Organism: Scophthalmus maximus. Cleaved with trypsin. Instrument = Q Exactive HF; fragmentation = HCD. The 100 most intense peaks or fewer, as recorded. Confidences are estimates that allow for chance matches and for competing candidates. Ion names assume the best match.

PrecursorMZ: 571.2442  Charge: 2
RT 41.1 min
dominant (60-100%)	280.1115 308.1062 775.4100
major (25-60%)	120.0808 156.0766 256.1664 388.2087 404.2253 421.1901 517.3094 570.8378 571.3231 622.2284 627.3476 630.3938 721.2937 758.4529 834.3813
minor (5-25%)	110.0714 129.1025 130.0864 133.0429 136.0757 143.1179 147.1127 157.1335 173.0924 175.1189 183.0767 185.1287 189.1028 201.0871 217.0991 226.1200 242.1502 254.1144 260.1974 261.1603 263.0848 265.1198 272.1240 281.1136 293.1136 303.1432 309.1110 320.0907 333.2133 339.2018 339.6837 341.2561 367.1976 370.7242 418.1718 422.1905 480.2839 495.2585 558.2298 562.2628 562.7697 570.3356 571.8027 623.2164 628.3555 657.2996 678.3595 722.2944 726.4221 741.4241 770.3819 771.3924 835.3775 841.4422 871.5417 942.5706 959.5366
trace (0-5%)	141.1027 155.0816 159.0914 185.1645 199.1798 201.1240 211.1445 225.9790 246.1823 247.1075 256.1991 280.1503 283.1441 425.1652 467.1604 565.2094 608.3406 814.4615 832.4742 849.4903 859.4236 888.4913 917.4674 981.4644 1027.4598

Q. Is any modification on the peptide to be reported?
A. Yes. Mods: carbamidomethylation on C1 and oxidation on M6.

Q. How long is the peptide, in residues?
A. The peptide has 9 residues.

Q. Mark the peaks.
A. 156.0766 -> y1 +H; 303.1432 -> y2 +F; 418.1718 -> y3 +D; 565.2094 -> y4 +M[Oxidation]; 622.2284 -> y5 +G; 721.2937 -> y6 +V; 834.3813 -> y7 +L; 308.1062 -> b2 +C[Carbamidomethyl]F; 421.1901 -> b3 +L; 558.2298 -> y5-CH4SO; 657.2996 -> y6-CH4SO; 770.3819 -> y7-CH4SO; 133.0429 -> a1; 280.1115 -> a2; 320.0907 -> int(GM[Oxidation]D); 467.1604 -> int(GM[Oxidation]DF); 110.0714 -> imm(H); 120.0808 -> imm(F); 281.1136 -> a2 13C; 309.1110 -> b2 13C; 422.1905 -> b3 13C; 722.2944 -> y6 13C; 771.3924 -> y7-CH4SO 13C; 835.3775 -> y7 13C

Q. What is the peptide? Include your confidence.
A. C[Carbamidomethyl]FLVGM[Oxidation]DFH, confident, 99%

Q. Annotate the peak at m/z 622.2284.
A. Peak m/z 622.2284 -> y5: the last 5 residues (GMDFH), charge 1+.

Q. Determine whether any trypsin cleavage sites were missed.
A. None.

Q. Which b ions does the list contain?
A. b2 and b3.

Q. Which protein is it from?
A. trypsin (A0A8D3AIM7), residues 133 to 141; it is shared, with other genes numbering 2.